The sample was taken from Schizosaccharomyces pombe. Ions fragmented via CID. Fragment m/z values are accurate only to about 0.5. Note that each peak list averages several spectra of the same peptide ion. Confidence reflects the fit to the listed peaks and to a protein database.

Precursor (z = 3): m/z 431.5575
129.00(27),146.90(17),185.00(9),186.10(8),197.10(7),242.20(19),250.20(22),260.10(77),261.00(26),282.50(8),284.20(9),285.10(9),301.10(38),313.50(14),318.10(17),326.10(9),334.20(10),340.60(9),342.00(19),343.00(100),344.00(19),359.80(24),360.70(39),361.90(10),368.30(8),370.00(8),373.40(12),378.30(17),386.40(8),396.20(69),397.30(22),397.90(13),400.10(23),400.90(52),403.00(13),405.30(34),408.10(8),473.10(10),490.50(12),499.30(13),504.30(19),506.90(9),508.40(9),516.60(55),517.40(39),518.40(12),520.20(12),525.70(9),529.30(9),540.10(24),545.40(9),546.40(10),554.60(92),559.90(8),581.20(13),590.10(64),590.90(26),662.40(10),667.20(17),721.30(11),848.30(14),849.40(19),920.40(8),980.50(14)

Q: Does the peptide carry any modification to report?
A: The answer is no.

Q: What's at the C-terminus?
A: K, that is, lysine.

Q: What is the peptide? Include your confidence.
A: IATSESEDVTLK
Confidence: 0.99

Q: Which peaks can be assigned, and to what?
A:
  185.00 b(2)
  242.20 y(2)-H2O
  260.10 y(2)
  359.80 b(7)++
  373.40 b(4)
  396.20 y(7)++
  408.10 b(8)-H2O++
  504.30 y(9)++
  508.40 b(10)-H2O++
  554.60 y(10)++
  590.10 y(11)++
  920.40 y(8)

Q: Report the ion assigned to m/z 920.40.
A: m/z 920.40 represents y(8), namely the last 8 residues (ESEDVTLK), charge 1+.

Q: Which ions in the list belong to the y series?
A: y2, y7, y8, y9, y10 and y11.

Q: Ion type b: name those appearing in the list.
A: b2, b4 and b7.